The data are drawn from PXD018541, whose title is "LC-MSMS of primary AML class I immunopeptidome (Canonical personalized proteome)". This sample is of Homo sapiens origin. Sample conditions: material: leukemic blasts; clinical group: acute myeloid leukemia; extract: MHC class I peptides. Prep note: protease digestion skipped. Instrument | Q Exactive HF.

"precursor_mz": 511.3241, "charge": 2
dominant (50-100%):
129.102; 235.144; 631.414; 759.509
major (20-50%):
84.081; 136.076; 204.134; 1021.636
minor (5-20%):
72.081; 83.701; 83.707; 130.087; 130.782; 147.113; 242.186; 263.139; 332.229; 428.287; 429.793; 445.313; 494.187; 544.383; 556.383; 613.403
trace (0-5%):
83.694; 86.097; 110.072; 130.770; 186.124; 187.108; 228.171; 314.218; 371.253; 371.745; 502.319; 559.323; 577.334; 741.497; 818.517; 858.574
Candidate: YVKLSVKGK
Certainty: uncertain, 50%
Next best: YVKLSVGKK (outside chance, 25%)
These differ by one swap of neighbours.
Observed mass: 1020.634 Da
Interpreted peaks (first sequence):
* 147.113 = y1
* 204.134 = y2
* 332.229 = y3
* 631.414 = y6
* 759.509 = y7
* 858.574 = y8
* 429.793 = y8²⁺
* 263.139 = b2
* 818.517 = b7
* 129.102 = y1-H2O
* 130.087 = y1-NH3
* 186.124 = y2-H2O
* 187.108 = y2-NH3
* 314.218 = y3-H2O
* 613.403 = y6-H2O
* 741.497 = y7-H2O
* 371.253 = y7-H2O²⁺
* 371.745 = y7-NH3²⁺
* 235.144 = a2
* 502.319 = precursor-H2O²⁺
* 1021.636 = precursor
* 228.171 = int VK
* 242.186 = int KL
* 428.287 = int VKLS
* 72.081 = imm. V
* 84.081 = imm. K-NH3
* 86.097 = imm. L/I
* 136.076 = imm. Y